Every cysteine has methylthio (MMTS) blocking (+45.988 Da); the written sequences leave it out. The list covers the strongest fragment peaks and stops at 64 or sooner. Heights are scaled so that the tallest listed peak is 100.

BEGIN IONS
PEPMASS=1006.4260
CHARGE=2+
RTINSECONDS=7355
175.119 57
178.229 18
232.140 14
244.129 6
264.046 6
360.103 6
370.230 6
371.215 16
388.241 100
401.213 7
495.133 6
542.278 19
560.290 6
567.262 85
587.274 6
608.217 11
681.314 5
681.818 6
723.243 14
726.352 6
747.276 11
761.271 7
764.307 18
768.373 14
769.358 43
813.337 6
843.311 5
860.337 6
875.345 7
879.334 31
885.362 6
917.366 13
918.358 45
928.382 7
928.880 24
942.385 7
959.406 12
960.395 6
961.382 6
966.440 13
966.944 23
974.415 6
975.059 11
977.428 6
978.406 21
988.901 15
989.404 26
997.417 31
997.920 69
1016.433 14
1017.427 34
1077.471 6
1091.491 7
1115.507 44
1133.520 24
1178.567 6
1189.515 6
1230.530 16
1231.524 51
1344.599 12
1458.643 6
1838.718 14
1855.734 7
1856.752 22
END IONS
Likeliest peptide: GVSGSCNIDVVCPEGDGRR
Confidence in the match: confident
Monoisotopic mass: 2010.8380 Da
Error: -0.3 ppm
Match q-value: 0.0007
From protein: Protease 1 (P15636)
Species: Achromobacter lyticus
Residues whose order the peaks leave open: G1-V2, G4-N7, C12-E14, G15-D16, G17-R18
Peak labels:
ion	m/z
y1	175.119
b3	244.129
internal CN	264.046
y3-H2O	370.230
y3-NH3	371.215
y3	388.241
y5-H2O	542.278
y5	560.290
y10²⁺	567.262
y12²⁺	681.314
y12²⁺ isotope	681.818
b8-NH3	747.276
b8	764.307
y7-H2O	768.373
y7-NH3	769.358
b9	879.334
y8-H2O	917.366
y8-NH3	918.358
y17²⁺	928.382
b10-H2O	960.395
b10-NH3	961.382
b10	978.406
prec-H2O²⁺	997.417
prec-NH3²⁺	997.920
y9-H2O	1016.433
y9-NH3	1017.427
b11	1077.471
y10-H2O	1115.507
y10	1133.520
y11-H2O	1230.530
y11-NH3	1231.524
y12-NH3	1344.599
y13-NH3	1458.643
y17-NH3	1838.718

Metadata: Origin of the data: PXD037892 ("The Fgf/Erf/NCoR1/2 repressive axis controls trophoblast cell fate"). The sample was sourced from Mus musculus. Recorded for this sample: strain: TSGFP trophoblast stem cell line; material: trophoblast stem cells; genotype: Tbl1x-3xFlag overexpression; treatment: PD0325901; dose: 3 µM; extract: anti-FLAG co-immunoprecipitation of nuclear extract, on-bead digest; method: Orbitrap Fusion Lumos. Protease: trypsin. Tandem mass spectra were obtained by HCD.